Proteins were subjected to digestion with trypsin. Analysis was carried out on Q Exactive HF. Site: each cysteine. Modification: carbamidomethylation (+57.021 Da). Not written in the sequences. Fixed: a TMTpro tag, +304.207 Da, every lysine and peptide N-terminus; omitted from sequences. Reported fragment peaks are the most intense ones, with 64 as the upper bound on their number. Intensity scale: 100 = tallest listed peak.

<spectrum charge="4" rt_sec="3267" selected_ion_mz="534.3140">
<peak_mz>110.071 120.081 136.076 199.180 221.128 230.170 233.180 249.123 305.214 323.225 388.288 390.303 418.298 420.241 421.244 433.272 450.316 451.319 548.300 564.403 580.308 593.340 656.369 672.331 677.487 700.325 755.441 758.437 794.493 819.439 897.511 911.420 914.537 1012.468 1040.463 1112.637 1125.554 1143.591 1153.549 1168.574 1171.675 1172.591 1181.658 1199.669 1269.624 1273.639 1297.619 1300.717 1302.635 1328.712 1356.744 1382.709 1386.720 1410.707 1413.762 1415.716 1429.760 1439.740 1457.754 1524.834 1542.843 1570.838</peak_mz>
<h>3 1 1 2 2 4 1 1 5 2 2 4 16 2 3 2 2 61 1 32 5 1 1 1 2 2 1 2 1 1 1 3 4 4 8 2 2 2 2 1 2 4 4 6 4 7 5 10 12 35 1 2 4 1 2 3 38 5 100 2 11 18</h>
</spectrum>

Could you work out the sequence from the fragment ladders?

The precursor has m/z 534.3140 and charge 4+, which gives a neutral mass of 2133.227 Da.

y series (read from the C-terminus; start 19.018, water plus a proton):
y1 451.319: +432.301 = K(+304.21)
y2 564.403: +113.084 = L/I
y3 677.487: +113.084 = L/I
Delta (MH+ - last y): 1456.75 = a stretch that the mass alone does not identify

b-ion ladder, read starting at the N-terminus, from a single proton (1.007):
b1 418.298: +417.291 = L/I with the terminal +304.21
b? 758.437: +340.139 = a stretch that the mass alone does not identify
b? 914.537: +156.100 = R
b? 1112.637: +198.100 = possibly P + T (order not shown)
b? 1199.669: +87.032 = S
b? 1328.712: +129.043 = E
b? 1457.754: +129.042 = E
b? 1570.838: +113.084 = L/I
From the end of the b ladder to the whole peptide (MH+, less water): 545.39 = possibly K(+304.21) + L/I (order not shown)

What the steps support is L<340.139>R<198.100>SEELLK; they leave the rest open. Read L as L or I.

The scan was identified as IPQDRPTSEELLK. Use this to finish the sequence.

- PQD: calculated 340.138, observed 340.139
- PT: calculated 198.100, observed 198.100
Total: 2133.229 Da calculated, 2133.227 Da from the precursor.

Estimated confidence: very high
Ions assigned: 305.214 = intact tag; 390.303 = a1; 418.298 = b1; 451.319 = y1; 564.403 = y2; 677.487 = y3; 758.437 = b4; 897.511 = b5-NH3; 914.537 = b5; 1112.637 = b7; 1171.675 = a8; 1181.658 = b8-H2O; 1199.669 = b8; 1300.717 = a9; 1328.712 = b9; 1429.760 = a10; 1439.740 = b10-H2O; 1457.754 = b10; 1542.843 = a11; 1570.838 = b11